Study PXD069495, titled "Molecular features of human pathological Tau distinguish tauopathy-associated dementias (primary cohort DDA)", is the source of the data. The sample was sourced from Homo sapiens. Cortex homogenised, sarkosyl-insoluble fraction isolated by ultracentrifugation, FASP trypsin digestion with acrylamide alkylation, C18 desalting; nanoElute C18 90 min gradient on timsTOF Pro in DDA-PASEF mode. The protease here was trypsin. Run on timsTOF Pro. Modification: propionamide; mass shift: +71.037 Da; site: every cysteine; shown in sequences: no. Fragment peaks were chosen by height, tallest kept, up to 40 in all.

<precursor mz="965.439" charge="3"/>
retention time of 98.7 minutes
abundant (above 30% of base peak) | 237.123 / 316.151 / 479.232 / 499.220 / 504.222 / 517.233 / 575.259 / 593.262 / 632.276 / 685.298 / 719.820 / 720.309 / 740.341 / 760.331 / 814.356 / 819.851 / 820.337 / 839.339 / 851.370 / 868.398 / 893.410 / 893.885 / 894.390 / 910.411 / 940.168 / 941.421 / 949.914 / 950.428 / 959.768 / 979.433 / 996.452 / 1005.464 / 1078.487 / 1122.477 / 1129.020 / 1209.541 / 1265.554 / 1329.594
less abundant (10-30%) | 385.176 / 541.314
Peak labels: {"237.12": "y2 +AF", "479.23": "y4 +NQ", "593.26": "y5 +N", "740.34": "y6 +F", "868.40": "y7 +Q", "996.45": "y8 +Q", "316.15": "b3 +SID", "517.23": "b5 +SN", "719.82": "b13++", "819.85": "b15++ +AE", "949.91": "b17++ +FI", "1265.55": "b22++", "1329.59": "b23++ +Q", "851.37": "y7-NH3", "979.43": "y8-NH3", "385.18": "b4-H2O", "499.22": "b5-H2O", "941.42": "b17-NH3++", "959.77": "prec-NH3+++", "504.22": "QFNN internal"}
Top candidate: SIDSNPYDTDKMAAEFIQQFNNQAF, 90%
Explained intensity: 55%
Bond coverage: 11 of 24
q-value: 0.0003
Protein match: Vesicle-fusing ATPase (NSF, P46459)
Position in protein: 106-130
Taxon: Homo sapiens
Residues whose order the peaks leave open: S1-D3, S4-N5, P6-A13, A14-E15, F16-I17, A24-F25